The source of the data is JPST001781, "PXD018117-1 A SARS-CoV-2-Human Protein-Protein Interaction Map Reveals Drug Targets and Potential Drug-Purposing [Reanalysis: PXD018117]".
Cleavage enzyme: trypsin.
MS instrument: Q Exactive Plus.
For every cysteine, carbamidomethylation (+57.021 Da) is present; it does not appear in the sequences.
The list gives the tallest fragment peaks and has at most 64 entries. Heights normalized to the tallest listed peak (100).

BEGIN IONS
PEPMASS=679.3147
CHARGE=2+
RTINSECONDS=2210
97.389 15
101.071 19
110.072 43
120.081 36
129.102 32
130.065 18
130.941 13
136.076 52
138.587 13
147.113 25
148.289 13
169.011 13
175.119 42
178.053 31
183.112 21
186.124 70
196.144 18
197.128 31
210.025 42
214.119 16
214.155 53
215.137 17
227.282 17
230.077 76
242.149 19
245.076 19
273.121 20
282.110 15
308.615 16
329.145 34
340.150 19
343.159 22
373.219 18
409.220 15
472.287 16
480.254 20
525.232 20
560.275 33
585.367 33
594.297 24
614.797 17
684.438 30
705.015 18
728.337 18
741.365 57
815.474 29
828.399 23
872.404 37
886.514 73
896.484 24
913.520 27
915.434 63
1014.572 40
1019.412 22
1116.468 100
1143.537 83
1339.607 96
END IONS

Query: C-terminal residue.
Arginine (R).

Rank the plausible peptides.
QIDEMFNAYAR (prob. 0.99)

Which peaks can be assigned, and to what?
101.071 (a1) | 120.081 (imm F) | 136.076 (imm Y) | 175.119 (y1) | 214.155 (a2) | 242.149 (b2) | 340.150 (b3-NH3) | 409.220 (y3) | 480.254 (y4) | 594.297 (y5) | 741.365 (y6) | 872.404 (y7) | 1116.468 (y9)

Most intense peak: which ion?
That peak, m/z 1116.468, is y9: the last 9 residues (DEMFNAYAR), charge 1+.